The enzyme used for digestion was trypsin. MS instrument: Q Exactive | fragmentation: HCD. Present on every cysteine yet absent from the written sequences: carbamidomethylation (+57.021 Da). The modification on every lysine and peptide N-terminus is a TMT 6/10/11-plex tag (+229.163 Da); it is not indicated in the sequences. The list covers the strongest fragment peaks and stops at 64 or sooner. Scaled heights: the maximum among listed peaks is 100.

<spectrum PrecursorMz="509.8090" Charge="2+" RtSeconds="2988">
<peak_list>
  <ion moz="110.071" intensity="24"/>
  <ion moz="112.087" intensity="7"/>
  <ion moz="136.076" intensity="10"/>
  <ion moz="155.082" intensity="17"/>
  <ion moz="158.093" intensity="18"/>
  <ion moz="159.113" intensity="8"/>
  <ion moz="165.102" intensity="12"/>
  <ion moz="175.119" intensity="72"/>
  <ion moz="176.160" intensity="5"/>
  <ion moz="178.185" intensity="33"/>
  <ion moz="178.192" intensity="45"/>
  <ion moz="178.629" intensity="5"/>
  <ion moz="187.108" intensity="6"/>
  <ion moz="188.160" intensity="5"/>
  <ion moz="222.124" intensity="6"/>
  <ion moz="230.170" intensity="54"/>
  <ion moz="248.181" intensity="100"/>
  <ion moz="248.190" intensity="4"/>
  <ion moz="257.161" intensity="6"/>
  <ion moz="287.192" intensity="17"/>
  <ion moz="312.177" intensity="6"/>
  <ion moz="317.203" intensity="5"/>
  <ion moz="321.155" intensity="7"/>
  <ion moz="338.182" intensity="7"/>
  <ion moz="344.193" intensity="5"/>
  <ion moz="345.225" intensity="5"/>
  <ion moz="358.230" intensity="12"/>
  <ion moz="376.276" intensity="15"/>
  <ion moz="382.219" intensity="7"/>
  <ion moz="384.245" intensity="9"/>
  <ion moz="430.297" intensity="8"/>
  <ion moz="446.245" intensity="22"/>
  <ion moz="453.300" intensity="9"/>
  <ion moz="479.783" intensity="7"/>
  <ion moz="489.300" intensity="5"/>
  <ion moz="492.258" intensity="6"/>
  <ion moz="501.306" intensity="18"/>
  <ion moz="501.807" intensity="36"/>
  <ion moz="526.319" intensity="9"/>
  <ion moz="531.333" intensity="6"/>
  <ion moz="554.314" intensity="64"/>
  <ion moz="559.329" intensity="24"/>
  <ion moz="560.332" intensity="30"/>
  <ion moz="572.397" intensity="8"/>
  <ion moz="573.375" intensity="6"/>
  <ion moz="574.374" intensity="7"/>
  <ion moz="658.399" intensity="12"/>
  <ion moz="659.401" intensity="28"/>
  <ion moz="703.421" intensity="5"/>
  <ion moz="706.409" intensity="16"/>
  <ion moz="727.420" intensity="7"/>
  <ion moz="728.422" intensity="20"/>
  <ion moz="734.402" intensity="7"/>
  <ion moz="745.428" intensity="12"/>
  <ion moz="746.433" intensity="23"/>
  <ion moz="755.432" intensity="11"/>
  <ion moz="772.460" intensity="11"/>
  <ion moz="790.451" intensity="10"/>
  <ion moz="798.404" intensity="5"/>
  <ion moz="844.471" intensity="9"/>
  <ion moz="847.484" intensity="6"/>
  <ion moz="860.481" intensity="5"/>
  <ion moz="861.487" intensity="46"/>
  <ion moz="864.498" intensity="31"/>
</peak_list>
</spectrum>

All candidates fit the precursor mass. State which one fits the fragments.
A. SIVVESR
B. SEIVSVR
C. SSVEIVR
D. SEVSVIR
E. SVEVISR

Result: B, SEIVSVR. Matched b and y ions per candidate: 2 for A, 8 for B, 3 for C, 5 for D and 2 for E.

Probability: 95%
Identified fragments: y1 175.119 | whole tag 230.170 | b3 559.329 | b2 446.245 | y1-NH3 158.093 | y5^2+ 287.192 | b4 658.399 | b5 745.428 | immonium R-NH3 112.087 | b5-H2O 727.420 | y2-NH3 257.161 | a3 531.333 | y5 573.375 | y3-NH3 344.193 | b1 317.203